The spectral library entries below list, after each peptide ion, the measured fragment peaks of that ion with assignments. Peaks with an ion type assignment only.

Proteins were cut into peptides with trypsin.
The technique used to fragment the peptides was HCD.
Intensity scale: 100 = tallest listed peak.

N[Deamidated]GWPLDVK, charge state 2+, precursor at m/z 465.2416
70.066 : 19 [Imm-P] | 72.082 : 8 [Imm-V] | 84.082 : 4 [Imm-K-NH3] | 86.097 : 19 [Imm-L/I] | 129.103 : 8 [y1-H2O] |
130.087 : 5 [y1-NH3] | 145.061 : 5 [a2] | 147.113 : 12 [y1] | 159.092 : 100 [Imm-W] | 173.056 : 4 [b2] |
183.149 : 8 [internal PL-CO] | 211.145 : 5 [internal PL] | 216.114 : 2 [internal GW-CO] | 244.109 : 2 [internal GW] | 246.182 : 15 [y2] |
286.177 : 3 [y5 2+] | 326.172 : 27 [internal PLD] | 331.141 : 2 [a3] | 341.125 : 2 [b3-H2O] | 359.136 : 1 [b3] |
361.209 : 7 [y3] | 370.705 : 2 [y6-NH3 2+] | 425.240 : 8 [internal PLDV] | 474.295 : 3 [y4] | 571.346 : 35 [y5]
P(correct): 98%

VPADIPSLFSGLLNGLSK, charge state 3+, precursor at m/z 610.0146
129.102 : 13 [y1-H2O] | 169.134 : 38 [a2] | 197.129 : 49 [b2] | 234.145 : 42 [y2] | 235.109 : 15 [internal FS] |
258.145 : 26 [internal SGL] | 280.166 : 14 [internal IPS-H2O] | 284.124 : 69 [internal PAD] | 285.156 : 27 [internal LNG] | 298.177 : 18 [internal IPS] |
383.193 : 41 [b4] | 397.206 : 58 [internal PADI] | 404.251 : 37 [y4] | 468.284 : 37 [a5] | 496.276 : 54 [b5] |
501.268 : 19 [y5-NH3] | 518.295 : 67 [y5] | 631.377 : 100 [y6] | 662.353 : 47 [b7-H2O] | 680.368 : 37 [b7] |
744.459 : 19 [y7] | 765.453 : 15 [a8] | 793.445 : 58 [b8] | 801.484 : 69 [y8] | 888.518 : 79 [y9] |
1035.591 : 25 [y10] | 1084.571 : 14 [b11]
P(correct): 98%

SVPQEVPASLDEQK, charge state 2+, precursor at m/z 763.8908
129.102 : 10 [y1-H2O] | 130.086 : 4 [y1-NH3] | 147.113 : 7 [y1] | 159.113 : 16 [a2] | 187.108 : 5 [b2] |
198.124 : 11 [internal PQ-CO] | 226.119 : 57 [internal PQ] | 258.108 : 6 [internal QE] | 275.171 : 7 [y2] | 355.161 : 59 [internal PQE] |
357.177 : 9 [internal QEV] | 404.214 : 6 [y3] | 444.229 : 8 [y8 2+] | 454.230 : 43 [internal VPQE] | 484.240 : 7 [internal PASLD] |
519.241 : 9 [y4] | 632.323 : 5 [y5] | 662.324 : 10 [y12-NH3 2+] | 670.840 : 32 [y12 2+] | 719.358 : 9 [y6] |
790.393 : 4 [y7] | 887.448 : 100 [y8] | 986.523 : 14 [y9] | 1115.557 : 21 [y10]
P(correct): 99%

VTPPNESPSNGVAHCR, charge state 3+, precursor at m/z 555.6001
173.129 : 21 [a2] | 175.119 : 24 [y1] | 184.108 : 10 [internal PN-CO] | 201.123 : 12 [b2] | 212.103 : 14 [internal PN] |
243.616 : 14 [y4 2+] | 278.129 : 10 [y2] | 415.188 : 28 [y3] | 428.179 : 9 [internal PNES] | 438.198 : 13 [internal PPNE] |
456.544 : 11 [y13 3+] | 486.225 : 100 [y4] | 488.894 : 46 [y14 3+] | 525.231 : 34 [internal PPNES] | 585.294 : 12 [y5] |
642.315 : 23 [y6] | 684.310 : 17 [y13 2+] | 732.836 : 41 [y14 2+] | 756.360 : 15 [y7] | 940.443 : 22 [y9]
P(correct): 99%